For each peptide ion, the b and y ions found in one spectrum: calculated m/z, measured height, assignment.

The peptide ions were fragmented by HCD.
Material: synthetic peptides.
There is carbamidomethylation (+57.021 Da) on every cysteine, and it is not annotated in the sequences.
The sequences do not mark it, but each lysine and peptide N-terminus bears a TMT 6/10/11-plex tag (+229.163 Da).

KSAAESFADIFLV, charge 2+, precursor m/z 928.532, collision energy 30
1478.826: 2 (b10)
1365.741: 4 (b9)
1250.714: 1 (b8)
945.577: 1 (b5)
869.993: 10 (b12^2)
813.451: 36 (b11^2)
739.916: 56 (b10^2)
683.374: 100 (b9^2)
625.861: 6 (b8^2)
590.342: 4 (b7^2)
516.808: 2 (b6^2)
231.170: 2 (y2)

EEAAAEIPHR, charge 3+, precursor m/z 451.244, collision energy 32
943.493: 2 (b7)
830.409: 48 (b6)
793.432: 2 (y7)
722.394: 9 (y6)
701.367: 35 (b5)
651.357: 15 (y5)
630.330: 43 (b4)
559.292: 32 (b3)
522.315: 17 (y4)
488.255: 15 (b2)
409.231: 100 (y3)
361.701: 1 (y6^2)
359.213: 4 (b1)
312.178: 8 (y2)
261.661: 2 (y4^2)
205.119: 20 (y3^2)
175.119: 20 (y1)

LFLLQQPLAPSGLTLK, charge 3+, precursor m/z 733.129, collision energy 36
1253.782: 7 (b9)
1225.772: 9 (y10)
1182.745: 6 (b8)
1128.719: 3 (y9)
1015.635: 12 (y8)
972.608: 62 (b6)
944.598: 100 (y7)
847.545: 14 (y6)
844.549: 43 (b5)
760.513: 18 (y5)
716.491: 46 (b4)
703.492: 6 (y4)
603.407: 57 (b3)
590.407: 31 (y3)
508.321: 2 (y8^2)
490.323: 11 (b2)
489.360: 20 (y2)
472.803: 16 (y7^2)
376.276: 30 (y1)
343.254: 9 (b1)

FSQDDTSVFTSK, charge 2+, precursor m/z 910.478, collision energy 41
1444.679: 2 (b11)
1443.716: 3 (y11)
1357.647: 2 (b10)
1256.600: 9 (b9)
1228.626: 7 (y9)
1113.599: 7 (y8)
1109.531: 20 (b8)
1010.463: 53 (b7)
998.572: 16 (y7)
923.431: 27 (b6)
897.524: 12 (y6)
822.383: 100 (b5)
810.492: 12 (y5)
711.424: 49 (y4)
707.356: 72 (b4)
592.329: 26 (b3)
564.355: 58 (y3)
557.303: 3 (y8^2)
464.271: 42 (b2)
463.308: 59 (y2)
377.239: 81 (b1)
376.276: 58 (y1)